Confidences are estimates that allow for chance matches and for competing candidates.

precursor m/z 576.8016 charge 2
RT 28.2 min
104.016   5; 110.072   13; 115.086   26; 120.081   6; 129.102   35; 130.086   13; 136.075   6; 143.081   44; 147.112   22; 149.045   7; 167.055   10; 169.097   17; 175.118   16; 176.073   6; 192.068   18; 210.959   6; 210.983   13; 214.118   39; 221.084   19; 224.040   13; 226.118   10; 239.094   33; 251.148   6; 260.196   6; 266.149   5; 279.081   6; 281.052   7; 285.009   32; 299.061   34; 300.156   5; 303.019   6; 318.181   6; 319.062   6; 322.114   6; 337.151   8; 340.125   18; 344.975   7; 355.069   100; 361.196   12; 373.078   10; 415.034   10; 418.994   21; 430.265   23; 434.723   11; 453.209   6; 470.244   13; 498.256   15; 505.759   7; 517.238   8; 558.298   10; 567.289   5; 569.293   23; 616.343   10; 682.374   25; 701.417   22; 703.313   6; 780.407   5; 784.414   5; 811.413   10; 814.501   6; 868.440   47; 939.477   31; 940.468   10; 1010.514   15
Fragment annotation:
175.118  y1
361.196  y2
498.256  y3
569.293  y4
682.374  y5
811.413  y6
868.440  y7
434.723  y7++
939.477  y8
470.244  y8++
1010.514  y9
505.759  y9++
143.081  b2
214.118  b3
453.209  b6-H2O
115.086  a2
300.156  GEL internal
110.072  Imm-H
Best hit: AAAAGELAHWR (99%)
Mods: none
Chemical formula: C51H77N17O14
Monoisotopic mass: 1151.5836 Da
Precursor error: +4.4 ppm
Explained intensity: 36%
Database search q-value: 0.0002

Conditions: Enzyme: trypsin. Instrument = Q Exactive HF.